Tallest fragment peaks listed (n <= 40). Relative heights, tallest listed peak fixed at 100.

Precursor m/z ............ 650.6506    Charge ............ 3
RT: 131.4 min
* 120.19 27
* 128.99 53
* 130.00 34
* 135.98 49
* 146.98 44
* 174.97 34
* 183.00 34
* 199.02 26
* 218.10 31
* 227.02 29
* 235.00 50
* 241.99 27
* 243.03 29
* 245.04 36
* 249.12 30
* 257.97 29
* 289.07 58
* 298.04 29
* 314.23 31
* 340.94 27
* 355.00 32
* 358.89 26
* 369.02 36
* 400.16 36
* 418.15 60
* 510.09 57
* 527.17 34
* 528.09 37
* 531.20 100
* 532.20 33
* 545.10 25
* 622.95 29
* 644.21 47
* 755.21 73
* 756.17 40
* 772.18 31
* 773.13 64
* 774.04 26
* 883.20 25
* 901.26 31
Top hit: QADETLDFEEQILEAAK
Reliability: 99%
Mods: none | Monoisotopic mass: 1948.9266 Da | Precursor mass error: +1.7 ppm | Explained intensity: 51% | Bonds covered: 9 of 16 | Source protein: Talin-2 (TLN2, Q9Y4G6) | Order not shown by the fragments: Q1-T5, L6-D7, F8-E9, E10-Q11
Fragment annotation:
* 120.19 27 ?
* 128.99 53 y1-H2O
* 130.00 34 ?
* 135.98 49 ?
* 146.98 44 y1
* 174.97 34 ?
* 183.00 34 b2-NH3
* 199.02 26 ?
* 218.10 31 y2
* 227.02 29 ?
* 235.00 50 ?
* 241.99 27 ?
* 243.03 29 ?
* 245.04 36 ?
* 249.12 30 ?
* 257.97 29 ?
* 289.07 58 y3
* 298.04 29 b3-NH3
* 314.23 31 ?
* 340.94 27 ?
* 355.00 32 ?
* 358.89 26 ?
* 369.02 36 ?
* 400.16 36 ?
* 418.15 60 y4
* 510.09 57 ?
* 527.17 34 ?
* 528.09 37 b5-NH3
* 531.20 100 y5
* 532.20 33 y5 13C
* 545.10 25 b5
* 622.95 29 ?
* 644.21 47 y6
* 755.21 73 b7-H2O
* 756.17 40 b7-H2O 13C
* 772.18 31 ?
* 773.13 64 b7
* 774.04 26 b7 13C
* 883.20 25 ?
* 901.26 31 y8

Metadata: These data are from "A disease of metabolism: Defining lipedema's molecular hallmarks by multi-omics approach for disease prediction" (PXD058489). Source species: Homo sapiens. Sample conditions: run type: fraction series; material: subcutaneous adipose tissue; fraction: gel slice 1. The digest was prepared with trypsin. Note that the instrument was Orbitrap Fusion Lumos. Low-resolution MS/MS; allow 0.5 m/z on fragment masses.